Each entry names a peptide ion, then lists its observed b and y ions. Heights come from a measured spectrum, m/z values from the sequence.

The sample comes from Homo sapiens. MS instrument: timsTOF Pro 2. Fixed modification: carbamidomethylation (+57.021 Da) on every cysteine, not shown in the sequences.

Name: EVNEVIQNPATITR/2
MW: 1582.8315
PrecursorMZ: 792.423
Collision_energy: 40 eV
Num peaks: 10
343.161 93 b3
472.204 35 b4
490.298 44 y4
561.336 21 y5
571.272 63 b5
658.388 28 y6
772.431 27 y7
900.490 100 y8
1013.574 74 y9
1112.642 31 y10

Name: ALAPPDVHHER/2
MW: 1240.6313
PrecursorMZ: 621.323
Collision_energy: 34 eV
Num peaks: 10
441.220 100 y3
578.279 47 y4
677.348 25 y5
792.375 59 y6
801.425 42 b8
889.427 35 y7
986.480 45 y8
1057.517 40 y9
1067.527 41 b10
1170.601 30 y10

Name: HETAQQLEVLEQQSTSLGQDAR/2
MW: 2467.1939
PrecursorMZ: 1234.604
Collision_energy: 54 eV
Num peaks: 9
546.263 94 y5
695.311 100 b6
808.395 49 b7
934.459 56 y9
937.437 60 b8
1036.506 23 b9
1149.590 25 b10
1278.632 48 b11
1319.619 38 y12

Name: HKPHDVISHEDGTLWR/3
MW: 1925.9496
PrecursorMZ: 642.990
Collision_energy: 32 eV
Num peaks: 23
266.161 84 b2
357.688 98 b6++
361.198 35 y2
474.282 31 y3
507.244 87 y8++
526.275 100 b9++
550.760 83 y9++
575.330 42 y4
590.797 62 b10++
607.302 13 y10++
615.300 71 b5
632.352 55 y5
656.836 69 y11++
714.349 60 y12++
714.368 49 b6
747.378 60 y6
782.879 75 y13++
827.452 37 b7
831.405 84 y14++
876.421 63 y7
1013.480 37 y8
1100.512 72 y9
1213.596 23 y10

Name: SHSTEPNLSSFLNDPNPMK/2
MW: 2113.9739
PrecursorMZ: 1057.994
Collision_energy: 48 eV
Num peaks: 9
375.206 80 y3
489.249 45 y4
542.221 100 b5
586.302 35 y5
701.329 57 y6
753.316 48 b7
815.372 22 y7
1249.588 39 y11
1573.768 24 y14

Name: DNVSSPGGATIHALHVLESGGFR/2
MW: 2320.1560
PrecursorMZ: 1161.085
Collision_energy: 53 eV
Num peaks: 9
329.146 94 b3
523.262 50 y5
765.389 90 y7
785.342 100 b9
1001.516 63 y9
1114.600 48 y10
1185.637 44 y11
1207.570 45 b13
1320.654 13 b14

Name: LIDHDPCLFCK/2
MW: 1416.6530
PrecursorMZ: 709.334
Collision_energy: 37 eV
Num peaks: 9
307.143 100 y2
342.202 60 b3
594.288 42 b5
824.379 59 y6
851.372 60 b7
939.406 49 y7
964.456 40 b8
1111.524 51 b9
1191.492 59 y9

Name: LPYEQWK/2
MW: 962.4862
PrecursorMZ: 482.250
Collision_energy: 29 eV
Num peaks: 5
333.192 51 y2
461.251 55 y3
590.293 53 y4
753.357 100 y5
850.409 23 y6

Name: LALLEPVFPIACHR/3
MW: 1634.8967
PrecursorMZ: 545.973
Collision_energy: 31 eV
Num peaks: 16
377.195 25 y6++
450.729 45 y7++
472.209 23 y3
540.339 13 b5
543.246 35 y4
548.790 19 y9++
613.311 20 y10++
637.392 13 b6
656.330 52 y5
736.460 14 b7
753.382 100 y6
900.451 27 y7
980.582 8 b9
999.519 14 y8
1096.572 17 y9
1225.615 13 y10

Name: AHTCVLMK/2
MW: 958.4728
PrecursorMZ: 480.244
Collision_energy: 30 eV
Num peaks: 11
209.103 36 b2
278.153 42 y2
310.151 59 b3
391.237 47 y3
470.182 48 b4
490.306 35 y4
569.250 69 b5
682.334 44 b6
751.384 100 y6
813.375 36 b7
888.443 27 y7

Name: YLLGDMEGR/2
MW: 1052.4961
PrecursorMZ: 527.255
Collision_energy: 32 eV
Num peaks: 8
232.140 15 y2
277.155 16 b2
361.183 17 y3
492.223 42 y4
607.250 20 y5
664.272 92 y6
777.356 100 y7
890.440 31 y8

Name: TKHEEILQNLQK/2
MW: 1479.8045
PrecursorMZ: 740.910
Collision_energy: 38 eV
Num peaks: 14
275.171 58 y2
496.251 86 b4
502.298 64 y4
625.294 66 b5
630.357 47 y5
738.378 28 b6
743.441 36 y6
851.462 41 b7
856.525 100 y7
979.521 33 b8
985.568 47 y8
1093.564 29 b9
1114.610 36 y9
1251.669 77 y10

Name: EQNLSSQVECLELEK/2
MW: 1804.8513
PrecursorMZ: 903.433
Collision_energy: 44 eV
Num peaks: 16
258.108 58 b2
372.151 55 b3
389.239 85 y3
485.235 100 b4
518.282 58 y4
659.299 53 b6
791.397 44 y6
920.439 61 y7
1015.469 41 b9
1019.508 52 y8
1147.566 41 y9
1234.598 64 y10
1321.630 43 y11
1434.714 16 y12
1548.757 49 y13
1676.816 5 y14